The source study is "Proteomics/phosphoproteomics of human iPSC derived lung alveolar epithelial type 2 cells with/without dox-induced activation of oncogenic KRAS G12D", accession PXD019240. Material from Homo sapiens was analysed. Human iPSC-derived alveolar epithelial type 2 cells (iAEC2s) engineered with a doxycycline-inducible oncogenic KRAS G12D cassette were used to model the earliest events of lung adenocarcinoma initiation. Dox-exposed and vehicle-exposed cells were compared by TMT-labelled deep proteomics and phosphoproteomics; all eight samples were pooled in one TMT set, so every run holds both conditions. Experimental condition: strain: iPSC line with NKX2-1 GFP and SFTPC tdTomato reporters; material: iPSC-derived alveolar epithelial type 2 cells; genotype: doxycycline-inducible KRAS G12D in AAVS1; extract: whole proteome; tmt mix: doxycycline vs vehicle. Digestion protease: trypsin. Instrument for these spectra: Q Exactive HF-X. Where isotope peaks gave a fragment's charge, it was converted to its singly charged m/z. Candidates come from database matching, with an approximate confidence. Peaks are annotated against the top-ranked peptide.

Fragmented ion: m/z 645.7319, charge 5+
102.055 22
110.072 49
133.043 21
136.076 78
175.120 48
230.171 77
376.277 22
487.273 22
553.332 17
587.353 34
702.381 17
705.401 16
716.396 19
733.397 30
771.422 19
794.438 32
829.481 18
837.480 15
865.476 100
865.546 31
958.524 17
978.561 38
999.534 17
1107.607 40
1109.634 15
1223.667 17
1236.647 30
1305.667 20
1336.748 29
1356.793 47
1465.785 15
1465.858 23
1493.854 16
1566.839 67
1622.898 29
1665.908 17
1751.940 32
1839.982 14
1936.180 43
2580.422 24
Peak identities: 175.120 (y1), 865.546 (y5), 1223.667 (y8), 1336.748 (y9), 1465.785 (y10), 733.397 (y10^2), 1566.839 (y11), 1665.908 (y12), 553.332 (b3), 794.438 (b6), 865.476 (b7), 978.561 (b8), 1107.607 (b9), 1236.647 (b10), 837.480 (a7), 102.055 (imm(E)), 110.072 (imm(H)), 133.043 (imm(C(cam))), 136.076 (imm(Y)), 230.171 (intact tag)
Candidates:
1. [TMT6plex]-VHSPSGALEEC[Carbamidomethyl]YVTEIDQDK[TMT6plex]YAVR, very strong, 99%
Modified residues: a TMT 6/10/11-plex tag on the N-terminus, carbamidomethylation on C11 and a TMT 6/10/11-plex tag on K20
Calculated mass: 3223.6225 Da
Precursor error: +0.2 ppm
Matched intensity: 63%
Protein: Filamin-A (FLNA, P21333)
Residues: 2368-2391
Organism: Homo sapiens
Residues the ladder does not order: V1-S3, P4-G6, C11-Y12, D17-D19, K20-V23